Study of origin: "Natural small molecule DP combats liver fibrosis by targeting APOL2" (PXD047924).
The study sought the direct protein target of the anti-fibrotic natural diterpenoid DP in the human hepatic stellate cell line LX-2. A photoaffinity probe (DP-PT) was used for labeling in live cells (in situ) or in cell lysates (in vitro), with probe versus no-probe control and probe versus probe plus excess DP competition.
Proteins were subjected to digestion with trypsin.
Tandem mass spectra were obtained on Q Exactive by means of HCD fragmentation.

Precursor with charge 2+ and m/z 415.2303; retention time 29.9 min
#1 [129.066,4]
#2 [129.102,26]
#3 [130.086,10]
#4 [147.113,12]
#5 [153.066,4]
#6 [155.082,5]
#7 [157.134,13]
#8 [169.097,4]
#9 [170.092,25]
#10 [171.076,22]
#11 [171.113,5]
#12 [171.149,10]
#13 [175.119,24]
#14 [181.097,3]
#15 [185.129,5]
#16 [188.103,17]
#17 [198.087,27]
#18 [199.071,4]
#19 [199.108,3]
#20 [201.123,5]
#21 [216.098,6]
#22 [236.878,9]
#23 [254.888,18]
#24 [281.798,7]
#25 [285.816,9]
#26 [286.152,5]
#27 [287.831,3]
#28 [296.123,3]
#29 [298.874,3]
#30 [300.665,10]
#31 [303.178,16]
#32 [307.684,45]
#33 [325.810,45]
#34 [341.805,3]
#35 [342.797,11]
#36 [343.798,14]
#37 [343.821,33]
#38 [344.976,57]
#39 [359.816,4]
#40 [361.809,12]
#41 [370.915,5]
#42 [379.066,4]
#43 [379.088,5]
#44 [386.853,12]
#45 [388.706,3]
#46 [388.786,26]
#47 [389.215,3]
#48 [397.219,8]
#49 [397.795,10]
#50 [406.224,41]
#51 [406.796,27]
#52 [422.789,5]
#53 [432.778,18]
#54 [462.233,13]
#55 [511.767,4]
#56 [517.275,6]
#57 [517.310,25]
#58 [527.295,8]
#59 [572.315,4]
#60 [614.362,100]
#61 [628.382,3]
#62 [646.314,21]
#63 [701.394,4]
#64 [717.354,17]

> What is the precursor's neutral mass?
The expression (m/z − 1.00728) × 2 evaluates to 828.446 Da.

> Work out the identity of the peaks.
175.119 y1, 303.178 y2, 517.310 y4, 614.362 y5, 307.684 y5^2, 701.394 y6, 216.098 b2, 286.152 y2-NH3, 198.087 b2-H2O, 199.071 b2-NH3, 296.123 b3-NH3, 188.103 a2, 406.224 p-H2O^2

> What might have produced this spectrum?
QSPTLQR (98%)

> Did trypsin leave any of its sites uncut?
No, none.

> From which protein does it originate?
Ubiquitin carboxyl-terminal hydrolase 14 (USP14, P54578), residues 301 to 307.

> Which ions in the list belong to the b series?
b2.